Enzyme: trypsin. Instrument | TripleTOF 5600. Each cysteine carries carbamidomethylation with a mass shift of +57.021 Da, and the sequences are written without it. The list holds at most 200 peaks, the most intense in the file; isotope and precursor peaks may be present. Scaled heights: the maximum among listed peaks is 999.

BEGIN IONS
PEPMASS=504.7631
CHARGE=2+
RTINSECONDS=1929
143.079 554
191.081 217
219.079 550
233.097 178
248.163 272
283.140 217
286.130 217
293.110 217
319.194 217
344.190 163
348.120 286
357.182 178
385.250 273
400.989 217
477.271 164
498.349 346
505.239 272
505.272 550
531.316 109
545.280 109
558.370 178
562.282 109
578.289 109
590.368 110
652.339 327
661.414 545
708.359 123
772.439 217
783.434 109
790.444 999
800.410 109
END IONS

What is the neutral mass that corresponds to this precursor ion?
1007.512 Da, where the mass equals 2 times (m/z − 1.00728).

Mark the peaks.
385.250: y3+
498.349: y4+
661.414: y5+
790.444: y6+
219.079: b2+
348.120: b3+
772.439: y6-H2O+
191.081: a2+
293.110: EY internal

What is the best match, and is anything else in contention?
#1 SMEYLPLR 98%

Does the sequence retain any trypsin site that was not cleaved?
It has none.

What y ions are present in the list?
y3, y4, y5 and y6.

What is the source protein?
Dephospho-CoA kinase domain-containing protein (Dcakd, Q8BHC4), residues 199 to 206.

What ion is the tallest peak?
m/z 790.444: y6+, the last 6 residues (EYLPLR), charge 1+.